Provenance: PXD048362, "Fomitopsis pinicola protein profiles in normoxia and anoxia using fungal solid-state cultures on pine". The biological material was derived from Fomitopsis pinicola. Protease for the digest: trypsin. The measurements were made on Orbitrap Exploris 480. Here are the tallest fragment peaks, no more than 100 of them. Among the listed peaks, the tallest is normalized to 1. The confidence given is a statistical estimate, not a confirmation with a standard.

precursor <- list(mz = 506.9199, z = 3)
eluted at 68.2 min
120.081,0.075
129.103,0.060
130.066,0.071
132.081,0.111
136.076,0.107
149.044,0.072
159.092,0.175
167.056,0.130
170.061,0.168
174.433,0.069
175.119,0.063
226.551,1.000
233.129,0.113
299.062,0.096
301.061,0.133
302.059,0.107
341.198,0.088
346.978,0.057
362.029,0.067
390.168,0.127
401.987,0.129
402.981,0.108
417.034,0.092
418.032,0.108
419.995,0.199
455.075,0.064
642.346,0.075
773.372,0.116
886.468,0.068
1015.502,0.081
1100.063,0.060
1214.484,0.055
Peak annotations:
* 341.198 = y3 +HGK
* 642.346 = y6 +GLM
* 773.372 = y7 +M
* 886.468 = y8 +I
* 1015.502 = y9 +E
* 129.103 = y1-H2O
* 136.076 = immonium Y
Top candidate: SGVPYEIMGLMHGK
ID confidence: highly likely
Lower-ranked matches: none found
Modified residues: none; Theoretical neutral mass: 1517.7371 Da; Precursor error: +0.5 ppm; Share of listed intensity explained: 15%; Bonds covered: 5 of 13; Neutral mass: 1517.738 Da